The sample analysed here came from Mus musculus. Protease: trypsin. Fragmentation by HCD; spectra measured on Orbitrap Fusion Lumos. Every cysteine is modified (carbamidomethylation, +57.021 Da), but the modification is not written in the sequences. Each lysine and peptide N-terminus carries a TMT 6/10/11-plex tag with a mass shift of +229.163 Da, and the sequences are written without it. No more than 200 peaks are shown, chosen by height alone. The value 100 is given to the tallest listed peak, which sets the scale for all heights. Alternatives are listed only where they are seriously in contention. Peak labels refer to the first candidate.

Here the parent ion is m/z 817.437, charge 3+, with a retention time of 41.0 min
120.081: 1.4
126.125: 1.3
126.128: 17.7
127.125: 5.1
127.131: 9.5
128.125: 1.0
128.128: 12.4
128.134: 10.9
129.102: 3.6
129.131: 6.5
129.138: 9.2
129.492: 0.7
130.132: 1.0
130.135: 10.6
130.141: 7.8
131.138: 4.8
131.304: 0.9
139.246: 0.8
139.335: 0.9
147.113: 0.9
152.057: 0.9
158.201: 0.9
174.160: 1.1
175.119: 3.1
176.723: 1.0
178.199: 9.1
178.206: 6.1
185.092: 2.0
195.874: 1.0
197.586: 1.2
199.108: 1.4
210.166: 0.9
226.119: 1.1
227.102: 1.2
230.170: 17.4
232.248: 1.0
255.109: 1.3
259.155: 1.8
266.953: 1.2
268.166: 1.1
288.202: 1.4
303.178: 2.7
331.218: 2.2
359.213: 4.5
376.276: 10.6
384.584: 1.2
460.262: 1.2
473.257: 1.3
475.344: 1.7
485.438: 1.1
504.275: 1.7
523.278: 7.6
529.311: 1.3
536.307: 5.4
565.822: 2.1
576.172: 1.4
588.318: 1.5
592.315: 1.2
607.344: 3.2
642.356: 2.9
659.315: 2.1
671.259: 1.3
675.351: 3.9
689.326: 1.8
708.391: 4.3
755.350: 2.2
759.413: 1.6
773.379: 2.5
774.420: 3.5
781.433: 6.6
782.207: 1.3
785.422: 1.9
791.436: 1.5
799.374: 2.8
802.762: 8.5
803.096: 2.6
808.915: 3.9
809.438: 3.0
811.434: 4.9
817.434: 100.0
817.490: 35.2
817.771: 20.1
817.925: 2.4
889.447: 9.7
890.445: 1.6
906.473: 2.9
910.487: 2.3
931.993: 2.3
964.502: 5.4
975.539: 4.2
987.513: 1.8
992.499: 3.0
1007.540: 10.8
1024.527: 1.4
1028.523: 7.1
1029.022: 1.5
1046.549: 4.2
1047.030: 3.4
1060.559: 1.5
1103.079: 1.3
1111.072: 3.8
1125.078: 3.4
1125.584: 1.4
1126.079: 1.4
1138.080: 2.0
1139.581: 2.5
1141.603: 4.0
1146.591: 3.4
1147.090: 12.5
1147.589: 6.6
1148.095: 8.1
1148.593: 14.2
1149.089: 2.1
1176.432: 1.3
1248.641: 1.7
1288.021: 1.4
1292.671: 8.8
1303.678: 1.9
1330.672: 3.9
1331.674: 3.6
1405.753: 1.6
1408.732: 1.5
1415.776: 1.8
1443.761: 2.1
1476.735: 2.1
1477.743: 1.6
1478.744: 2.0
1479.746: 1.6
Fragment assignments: [(376.28, "y1"), (536.31, "y2"), (607.34, "y3"), (708.39, "y4"), (809.44, "y5"), (910.49, "y6"), (1007.54, "y7"), (504.28, "y7(2+)"), (1292.67, "y10"), (1405.75, "y11"), (781.43, "y12(2+)"), (931.99, "y15(2+)"), (1046.55, "y17(2+)"), (359.21, "b1"), (460.26, "b2"), (588.32, "b3"), (675.35, "b4"), (774.42, "b5"), (889.45, "b6"), (523.28, "b7(2+)"), (1443.76, "b11"), (987.51, "y16-17(2+)"), (1028.52, "b7-17"), (1141.60, "b8-17"), (331.22, "a1"), (1415.78, "a11"), (811.43, "p-18(3+)"), (817.43, "p(3+)"), (230.17, "tag ion"), (126.13, "tag reporter"), (126.13, "tag reporter"), (127.13, "tag reporter"), (127.13, "tag reporter"), (128.13, "tag reporter"), (128.13, "tag reporter"), (128.13, "tag reporter"), (129.13, "tag reporter"), (129.14, "tag reporter"), (130.13, "tag reporter"), (130.14, "tag reporter"), (130.14, "tag reporter"), (131.14, "tag reporter"), (817.77, "p(3+)+i"), (890.45, "b6+i")]
ID: ETQSVDRLPSTPTTTACK
Probability correct: 99%
Modified residues: only the fixed ones
Molecular formula: C97[13C]8H178N26[15N]2O36S
Share of listed intensity explained: 59%
Bond coverage: 15 of 17
Protein match: La-related protein 4B (Larp4b, Q6A0A2)
Taxon: Mus musculus
Observed mass: 2449.289 Da